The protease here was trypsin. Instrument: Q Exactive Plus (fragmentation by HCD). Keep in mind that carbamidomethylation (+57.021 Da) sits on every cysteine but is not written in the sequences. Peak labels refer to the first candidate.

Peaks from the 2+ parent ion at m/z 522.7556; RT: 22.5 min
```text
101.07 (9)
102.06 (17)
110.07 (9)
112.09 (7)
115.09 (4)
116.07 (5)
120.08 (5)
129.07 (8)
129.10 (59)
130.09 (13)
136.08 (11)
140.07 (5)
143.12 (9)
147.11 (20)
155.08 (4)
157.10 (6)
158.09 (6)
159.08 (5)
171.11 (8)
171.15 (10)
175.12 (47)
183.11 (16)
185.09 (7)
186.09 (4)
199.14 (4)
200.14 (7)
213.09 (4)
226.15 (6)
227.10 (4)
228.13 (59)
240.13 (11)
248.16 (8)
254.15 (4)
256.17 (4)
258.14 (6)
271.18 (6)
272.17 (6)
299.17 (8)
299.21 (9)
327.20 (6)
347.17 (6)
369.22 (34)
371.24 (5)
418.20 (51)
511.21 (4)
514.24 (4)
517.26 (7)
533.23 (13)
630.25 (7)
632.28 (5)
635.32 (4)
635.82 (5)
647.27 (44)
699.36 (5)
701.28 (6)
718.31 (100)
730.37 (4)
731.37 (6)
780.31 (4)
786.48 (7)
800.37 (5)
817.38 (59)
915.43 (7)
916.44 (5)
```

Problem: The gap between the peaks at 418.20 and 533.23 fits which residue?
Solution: Spacing 115.03 -> aspartate (D), residue mass 115.03.

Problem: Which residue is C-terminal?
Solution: R = arginine.

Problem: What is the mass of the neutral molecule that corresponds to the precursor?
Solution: The m/z less the proton mass (1.00728), all multiplied by 2, is 1043.497 Da.

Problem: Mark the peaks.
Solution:
a2: 101.07
imm R-NH3: 112.09
b2: 129.07
internal GV-CO: 129.10
internal VA-CO: 143.12
internal GV: 157.10
y1-NH3: 158.09
internal VA: 171.11
internal VV-CO: 171.15
y1: 175.12
internal AN: 186.09
internal VV: 199.14
a3: 200.14
b3: 228.13
internal GVV: 256.17
a4: 299.21
b4: 327.20
y3: 347.17
y4: 418.20
precursor-NH3++: 514.24
y5: 533.23
y6-NH3: 630.25
y6: 647.27
y7-NH3: 701.28
y7: 718.31
y8: 817.38
y9: 916.44

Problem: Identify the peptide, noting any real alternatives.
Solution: AGVVANDAGDR (99%)

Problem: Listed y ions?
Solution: y1, y3, y4, y5, y6, y7, y8 and y9.

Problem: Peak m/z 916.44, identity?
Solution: The peak at m/z 916.44 is assigned to y9, which represents the last 9 residues (VVANDAGDR), charge 1+.

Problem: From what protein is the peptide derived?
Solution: Heat shock 70 kDa protein 14 (HSPA14, Q0VDF9), residues 23 to 33.

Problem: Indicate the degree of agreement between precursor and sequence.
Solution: Calculation gives m/z 522.7571, hence an error of -2.8 ppm.